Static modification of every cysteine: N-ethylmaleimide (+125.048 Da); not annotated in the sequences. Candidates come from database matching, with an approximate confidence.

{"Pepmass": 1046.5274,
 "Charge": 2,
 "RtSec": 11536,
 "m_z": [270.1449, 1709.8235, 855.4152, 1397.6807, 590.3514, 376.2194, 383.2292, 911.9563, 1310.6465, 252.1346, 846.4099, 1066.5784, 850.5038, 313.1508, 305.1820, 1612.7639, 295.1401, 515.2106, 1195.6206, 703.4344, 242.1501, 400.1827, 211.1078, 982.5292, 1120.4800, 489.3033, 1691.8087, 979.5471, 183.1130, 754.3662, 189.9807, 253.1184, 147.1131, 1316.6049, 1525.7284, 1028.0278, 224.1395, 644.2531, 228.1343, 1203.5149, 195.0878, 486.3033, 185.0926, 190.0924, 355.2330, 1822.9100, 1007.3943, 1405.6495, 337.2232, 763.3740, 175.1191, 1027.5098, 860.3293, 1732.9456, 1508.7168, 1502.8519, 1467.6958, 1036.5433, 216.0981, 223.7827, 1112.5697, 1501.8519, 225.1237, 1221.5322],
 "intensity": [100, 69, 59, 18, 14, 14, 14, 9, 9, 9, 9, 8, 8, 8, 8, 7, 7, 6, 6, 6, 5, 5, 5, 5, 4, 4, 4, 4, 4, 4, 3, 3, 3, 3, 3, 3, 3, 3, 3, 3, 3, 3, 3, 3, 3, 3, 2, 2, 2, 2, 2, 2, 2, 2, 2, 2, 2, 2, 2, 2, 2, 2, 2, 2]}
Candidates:
1. [+42.0106]-INIPSQSDESEFITIAGTK	0.60
Observed mass: 2091.040 Da
Peak identities: y1+ = 147.1131; y3+ = 305.1820; y4+ = 376.2194; y5+ = 489.3033; y6+ = 590.3514; y7+ = 703.4344; y8+ = 850.5038; y9+ = 979.5471; y10+ = 1066.5784; y11+ = 1195.6206; y12+ = 1310.6465; y13+ = 1397.6807; y14+ = 1525.7284; y14++ = 763.3740; y15+ = 1612.7639; y16+ = 1709.8235; y16++ = 855.4152; y17+ = 1822.9100; y17++ = 911.9563; b2+ = 270.1449; b3+ = 383.2292; y14-NH3+ = 1508.7168; y14-H2O++ = 754.3662; y16-H2O+ = 1691.8087; y16-H2O++ = 846.4099; b2-H2O+ = 252.1346; b2-NH3+ = 253.1184; a2+ = 242.1501; a3+ = 355.2330; internal PS = 185.0926; internal SQ = 216.0981; internal NI = 228.1343; internal PSQ-H2O = 295.1401; internal PSQ = 313.1508; internal PSQS = 400.1827; internal PSQSD = 515.2106; internal PSQSDE = 644.2531

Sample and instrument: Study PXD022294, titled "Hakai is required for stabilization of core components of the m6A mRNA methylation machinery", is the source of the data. Origin (species): Drosophila melanogaster. Sample conditions: strain: S2R+; material: cells; genotype: control knockdown (lacZ dsRNA). Digestion: trypsin. Run on Q Exactive Plus, fragmented with HCD.